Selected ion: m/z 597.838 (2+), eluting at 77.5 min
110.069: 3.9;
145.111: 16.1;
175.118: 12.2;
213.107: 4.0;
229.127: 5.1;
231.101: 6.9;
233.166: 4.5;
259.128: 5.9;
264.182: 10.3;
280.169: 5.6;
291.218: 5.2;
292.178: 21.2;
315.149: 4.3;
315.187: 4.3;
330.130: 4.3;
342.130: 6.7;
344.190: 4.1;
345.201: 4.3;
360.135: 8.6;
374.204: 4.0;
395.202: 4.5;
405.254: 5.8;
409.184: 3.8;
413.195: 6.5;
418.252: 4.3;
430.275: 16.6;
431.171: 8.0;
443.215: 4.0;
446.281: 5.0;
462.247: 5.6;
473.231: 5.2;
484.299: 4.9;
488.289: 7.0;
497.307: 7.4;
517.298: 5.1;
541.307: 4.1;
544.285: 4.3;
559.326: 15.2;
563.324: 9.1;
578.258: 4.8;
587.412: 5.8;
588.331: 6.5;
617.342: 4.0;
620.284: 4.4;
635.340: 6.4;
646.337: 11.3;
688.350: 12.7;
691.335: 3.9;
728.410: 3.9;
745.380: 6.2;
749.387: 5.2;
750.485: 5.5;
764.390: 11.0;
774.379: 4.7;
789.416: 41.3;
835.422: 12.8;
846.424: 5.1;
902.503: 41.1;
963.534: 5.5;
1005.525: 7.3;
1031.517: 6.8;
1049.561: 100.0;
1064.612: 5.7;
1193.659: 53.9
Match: (+144.10)-FITEEALAR picked at isotope +1 (0.90)
Monoisotopic mass: 1192.6574 Da; Matched intensity: 48%
Fragment ions: y1 = 175.118, y4 = 430.275, y5 = 559.326, y6 = 688.350, y7 = 789.416, y7^2 = 395.202, y8 = 902.503, b1 = 292.178, b2 = 405.254, b4 = 635.340, b5 = 764.390, b6 = 835.422, y2-NH3 = 229.127, y5-H2O = 541.307, b3-H2O = 488.289, b4-H2O = 617.342, a1 = 264.182, precursor-H2O^2 = 588.331, precursor = 1193.659, internal EEA = 330.130, internal TEE-H2O = 342.130, internal TEE = 360.135

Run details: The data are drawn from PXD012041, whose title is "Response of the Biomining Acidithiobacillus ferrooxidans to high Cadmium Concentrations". Sample: Acidithiobacillus ferrooxidans ATCC 53993. Conditions of this sample: strain: ATCC 53993; material: cells; itraq mix: control (114), adapted to 100 mM CdSO4 (115), 60 min shock in 75 mM CdSO4 (116). Cleaved with trypsin. The instrument in this experiment was TripleTOF 5600.